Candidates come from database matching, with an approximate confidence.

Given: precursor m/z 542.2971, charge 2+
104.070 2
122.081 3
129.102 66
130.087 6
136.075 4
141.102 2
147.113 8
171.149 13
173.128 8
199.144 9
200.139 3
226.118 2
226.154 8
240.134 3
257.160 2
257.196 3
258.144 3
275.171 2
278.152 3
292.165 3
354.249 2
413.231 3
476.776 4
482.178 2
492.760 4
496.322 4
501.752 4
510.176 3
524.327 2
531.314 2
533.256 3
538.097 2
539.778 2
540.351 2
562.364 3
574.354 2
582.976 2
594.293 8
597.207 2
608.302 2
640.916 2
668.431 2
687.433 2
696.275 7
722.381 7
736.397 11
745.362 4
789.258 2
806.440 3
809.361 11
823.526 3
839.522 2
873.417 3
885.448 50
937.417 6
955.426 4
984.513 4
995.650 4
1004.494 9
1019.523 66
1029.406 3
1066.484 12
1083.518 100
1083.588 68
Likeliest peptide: VVYKGTGTKM - near certain
Modifications: none
Formula: C48H82N12O14S
Calculated monoisotopic mass: 1082.5794 Da
Precursor mass error: +0.2 ppm
Explained intensity: 29%
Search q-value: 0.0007
Organism: Homo sapiens
Measured neutral mass: 1082.580 Da
Residues whose order the peaks leave open: G5-T8, K9-M10
Peak identities: immonium Y (136.075), a2 (171.149), b2 (199.144), y2 (278.152), y9 2+ (492.760), y6 (594.293), y7 (722.381), b8 (806.440), y8 (885.448), y9 (984.513), precursor (1083.588)

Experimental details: Origin (species): Homo sapiens. No protease was used to prepare these peptides. The measurements were made on Orbitrap Fusion Lumos.